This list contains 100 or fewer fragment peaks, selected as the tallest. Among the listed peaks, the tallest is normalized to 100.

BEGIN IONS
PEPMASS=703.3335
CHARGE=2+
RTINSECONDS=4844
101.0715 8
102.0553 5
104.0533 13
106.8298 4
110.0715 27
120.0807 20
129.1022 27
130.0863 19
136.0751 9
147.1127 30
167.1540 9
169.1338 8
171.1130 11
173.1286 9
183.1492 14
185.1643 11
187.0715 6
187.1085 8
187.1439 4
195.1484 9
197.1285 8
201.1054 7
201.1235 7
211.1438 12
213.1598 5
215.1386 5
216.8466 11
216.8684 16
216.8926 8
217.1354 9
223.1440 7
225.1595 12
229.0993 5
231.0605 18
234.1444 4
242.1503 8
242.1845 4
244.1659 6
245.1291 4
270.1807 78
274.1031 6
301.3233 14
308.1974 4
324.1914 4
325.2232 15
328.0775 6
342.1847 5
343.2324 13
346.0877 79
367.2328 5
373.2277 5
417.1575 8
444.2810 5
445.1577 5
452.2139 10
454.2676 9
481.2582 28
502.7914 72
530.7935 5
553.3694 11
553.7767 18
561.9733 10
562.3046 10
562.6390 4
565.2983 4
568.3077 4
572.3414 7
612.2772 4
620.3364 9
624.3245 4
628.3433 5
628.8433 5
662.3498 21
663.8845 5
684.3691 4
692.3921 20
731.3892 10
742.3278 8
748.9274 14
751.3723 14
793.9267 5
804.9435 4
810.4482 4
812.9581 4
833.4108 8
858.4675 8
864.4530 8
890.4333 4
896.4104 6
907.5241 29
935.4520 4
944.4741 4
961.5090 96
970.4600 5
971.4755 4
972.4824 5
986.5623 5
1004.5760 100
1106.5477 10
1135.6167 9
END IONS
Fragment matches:
104.05: imm M
129.10: y1-H2O
130.09: y1-NH3
147.11: y1
231.06: b2
328.08: b3-H2O
342.18: internal PLM
346.09: b3
417.16: a4
445.16: b4
481.26: y7²⁺
530.79: y8²⁺
620.34: y4
751.37: y5
864.45: y6
944.47: y7-NH3
961.51: y7
Ranking:
#1 DDDVPLMWRMK (near certain, 99%)
Theoretical neutral mass: 1404.6530 Da
Precursor mass error: -0.4 ppm
Matched intensity: 29%
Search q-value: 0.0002
Protein: Bifunctional 3'-phosphoadenosine 5'-phosphosulfate synthase 1 (Papss1, Q60967)
Location: 460-470
Protein's organism: Mus musculus
Measured neutral mass: 1404.652 Da
Residues the ladder does not order: W8-M10
Likely also present: LGVMPPEQPLPVK [z=2] - b2 171.11, b3 270.18, y3 343.23, y5 553.37, y8 907.52, y9 1004.58, y10 1135.62

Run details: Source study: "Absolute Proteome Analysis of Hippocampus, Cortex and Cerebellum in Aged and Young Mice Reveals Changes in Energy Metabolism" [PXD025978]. The biological material was derived from Mus musculus. Conditions of this sample: strain: C57BL/10J; extract: SDS lysate, MED FASP LysC and trypsin digest. For digestion, trypsin was used. The measurements used Q Exactive HF as the mass spectrometer and HCD for fragmentation.